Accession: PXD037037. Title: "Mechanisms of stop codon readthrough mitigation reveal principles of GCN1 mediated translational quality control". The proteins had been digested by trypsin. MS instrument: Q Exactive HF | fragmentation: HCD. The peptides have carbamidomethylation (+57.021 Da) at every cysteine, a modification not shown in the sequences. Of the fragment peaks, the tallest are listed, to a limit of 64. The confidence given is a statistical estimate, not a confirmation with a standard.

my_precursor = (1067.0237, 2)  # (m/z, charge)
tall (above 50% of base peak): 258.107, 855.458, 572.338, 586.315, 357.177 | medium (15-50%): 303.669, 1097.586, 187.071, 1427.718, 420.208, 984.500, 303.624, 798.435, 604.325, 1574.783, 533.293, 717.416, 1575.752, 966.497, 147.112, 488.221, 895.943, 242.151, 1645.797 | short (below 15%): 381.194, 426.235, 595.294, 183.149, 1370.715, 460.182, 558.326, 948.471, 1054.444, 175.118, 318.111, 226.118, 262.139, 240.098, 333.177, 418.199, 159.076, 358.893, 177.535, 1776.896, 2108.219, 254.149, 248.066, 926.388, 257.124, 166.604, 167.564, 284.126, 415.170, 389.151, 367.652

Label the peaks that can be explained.
147.112 y1 | 159.076 a2 | 187.071 b2 | 240.098 b3-H2O | 242.151 QL internal | 258.107 b3 | 284.126 EGP internal | 357.177 b4 | 426.235 PSQL internal | 488.221 b5 | 572.338 y5 | 798.435 y7 | 855.458 y8 | 966.497 y9-H2O | 984.500 y9 | 1097.586 y10 | 1370.715 y12 | 1427.718 y13 | 1574.783 y14 | 1645.797 y15

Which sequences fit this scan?
DAAVMAFGCILEGPEPSQLK 99%

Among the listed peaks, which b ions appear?
b2, b3, b4 and b5.

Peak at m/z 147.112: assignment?
Ion: y1. m/z: 147.112. Corresponds to the last residue (K), charge 1+.

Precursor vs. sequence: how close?
By calculation the m/z is 1067.0214, which means an error of +2.2 ppm.